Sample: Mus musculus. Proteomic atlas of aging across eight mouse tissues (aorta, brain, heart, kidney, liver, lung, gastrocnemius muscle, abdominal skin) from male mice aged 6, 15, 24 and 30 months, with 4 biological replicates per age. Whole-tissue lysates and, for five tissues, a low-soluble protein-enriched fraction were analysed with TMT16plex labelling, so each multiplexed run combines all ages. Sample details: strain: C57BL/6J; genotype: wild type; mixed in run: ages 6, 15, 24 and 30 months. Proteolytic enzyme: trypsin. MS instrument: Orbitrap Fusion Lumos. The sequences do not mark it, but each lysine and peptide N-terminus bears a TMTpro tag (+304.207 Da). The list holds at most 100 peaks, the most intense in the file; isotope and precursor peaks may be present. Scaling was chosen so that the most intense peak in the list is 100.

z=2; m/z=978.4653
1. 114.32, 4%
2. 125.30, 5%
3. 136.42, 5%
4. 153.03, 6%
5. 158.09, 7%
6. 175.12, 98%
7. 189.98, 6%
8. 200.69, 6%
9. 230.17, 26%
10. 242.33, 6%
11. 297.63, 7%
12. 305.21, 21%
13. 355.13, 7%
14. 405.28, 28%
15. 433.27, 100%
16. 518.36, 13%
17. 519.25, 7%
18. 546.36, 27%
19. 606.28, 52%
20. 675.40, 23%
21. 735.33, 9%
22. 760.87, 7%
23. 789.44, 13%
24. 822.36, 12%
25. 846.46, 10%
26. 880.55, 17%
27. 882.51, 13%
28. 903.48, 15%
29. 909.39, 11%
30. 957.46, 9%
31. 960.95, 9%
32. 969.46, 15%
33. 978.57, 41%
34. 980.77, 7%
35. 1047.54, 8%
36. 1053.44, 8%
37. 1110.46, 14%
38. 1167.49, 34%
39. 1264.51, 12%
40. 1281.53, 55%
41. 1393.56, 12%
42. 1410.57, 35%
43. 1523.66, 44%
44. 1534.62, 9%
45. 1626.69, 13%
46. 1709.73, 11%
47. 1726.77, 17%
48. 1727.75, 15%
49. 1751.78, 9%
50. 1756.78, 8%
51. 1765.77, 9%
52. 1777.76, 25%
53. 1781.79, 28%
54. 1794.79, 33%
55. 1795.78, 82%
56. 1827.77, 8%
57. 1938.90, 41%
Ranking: {"QLENGGGSSSESQTDR": "confident, 99%"}
Molecular formula: C70[13C]7H127N23[15N]2O34
Precursor mass error: +0.4 ppm
Matched intensity: 57%
Cleavages seen: 12 of 15
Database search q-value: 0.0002
From protein: Nuclear pore complex protein Nup50 (Nup50, Q9JIH2)
Measured neutral mass: 1954.916 Da
Assignments:
m/z 433.27: b1
m/z 175.12: y1
m/z 1281.53: y13
m/z 606.28: y5
m/z 1523.66: y15
m/z 1410.57: y14
m/z 1167.49: y12
m/z 405.28: a1
m/z 546.36: b2
m/z 675.40: b3
m/z 305.21: cleaved tag
m/z 969.46: parent-H2O^2
m/z 903.48: b6
m/z 1110.46: y11
m/z 789.44: b4
m/z 518.36: a2
m/z 822.36: y7
m/z 1264.51: y13-NH3
m/z 909.39: y8
m/z 846.46: b5
m/z 735.33: y6
m/z 1053.44: y10
m/z 1047.54: b8
m/z 519.25: y4
m/z 158.09: y1-NH3